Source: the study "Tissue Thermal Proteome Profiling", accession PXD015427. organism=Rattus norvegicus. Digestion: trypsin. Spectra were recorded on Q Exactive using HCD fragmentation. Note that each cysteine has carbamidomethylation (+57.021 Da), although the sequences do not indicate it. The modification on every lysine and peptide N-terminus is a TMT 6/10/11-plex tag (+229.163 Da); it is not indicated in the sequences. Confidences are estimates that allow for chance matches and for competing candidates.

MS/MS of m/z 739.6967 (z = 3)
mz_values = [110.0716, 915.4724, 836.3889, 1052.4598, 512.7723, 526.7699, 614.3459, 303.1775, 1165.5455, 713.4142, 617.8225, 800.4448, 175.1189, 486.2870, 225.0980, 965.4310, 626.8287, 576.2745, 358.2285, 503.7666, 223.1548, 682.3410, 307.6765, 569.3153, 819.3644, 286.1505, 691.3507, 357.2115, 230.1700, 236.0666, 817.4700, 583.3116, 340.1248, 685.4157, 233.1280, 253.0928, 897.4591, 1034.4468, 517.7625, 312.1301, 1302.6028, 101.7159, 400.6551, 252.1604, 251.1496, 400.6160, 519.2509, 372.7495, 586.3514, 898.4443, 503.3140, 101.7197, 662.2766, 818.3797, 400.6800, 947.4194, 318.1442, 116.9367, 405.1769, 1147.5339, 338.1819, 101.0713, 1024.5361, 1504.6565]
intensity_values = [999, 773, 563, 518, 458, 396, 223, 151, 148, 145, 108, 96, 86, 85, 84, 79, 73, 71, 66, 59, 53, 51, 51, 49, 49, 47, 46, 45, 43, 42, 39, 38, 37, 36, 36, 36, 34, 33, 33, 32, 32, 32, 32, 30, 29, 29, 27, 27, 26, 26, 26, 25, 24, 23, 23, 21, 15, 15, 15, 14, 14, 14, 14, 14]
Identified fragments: y1 = 175.1189, y2 = 303.1775, y4 = 519.2509, y5 = 576.2745, y7 = 836.3889, y8 = 965.4310, y9 = 1052.4598, y10 = 1165.5455, y11 = 1302.6028, y13 = 1504.6565, b1 = 358.2285, b2 = 486.2870, b3 = 614.3459, b4 = 713.4142, b5 = 800.4448, b6 = 915.4724, b7++ = 526.7699, b8++ = 583.3116, b9++ = 626.8287, b10++ = 691.3507, y2-NH3 = 286.1505, y7-H2O = 818.3797, y7-NH3 = 819.3644, y8-H2O = 947.4194, y9-H2O = 1034.4468, y10-H2O = 1147.5339, b6-H2O = 897.4591, b6-NH3 = 898.4443, b7-H2O++ = 517.7625, b9-H2O++ = 617.8225, b10-H2O++ = 682.3410, a3 = 586.3514, a4 = 685.4157, internal HI-CO = 223.1548, internal DH-CO = 225.0980, internal HI = 251.1496, internal DH = 253.0928, internal PYG = 318.1442, internal HIS = 338.1819, internal SDH = 340.1248, internal PYGS = 405.1769, internal PYGSEQ = 662.2766, imm. Q = 101.0713, imm. H = 110.0716, cleaved tag = 230.1700
Putative IDs:
1. QQQVSDHISEPYGSEQR	0.99
Chemical formula: C90[13C]4H146N27[15N]O34
Calculated mass: 2216.0661 Da
Mass error: +1.0 ppm
Matched intensity: 84%
Bonds covered: 14 of 16
Species: Rattus norvegicus
Neutral mass: 2216.068 Da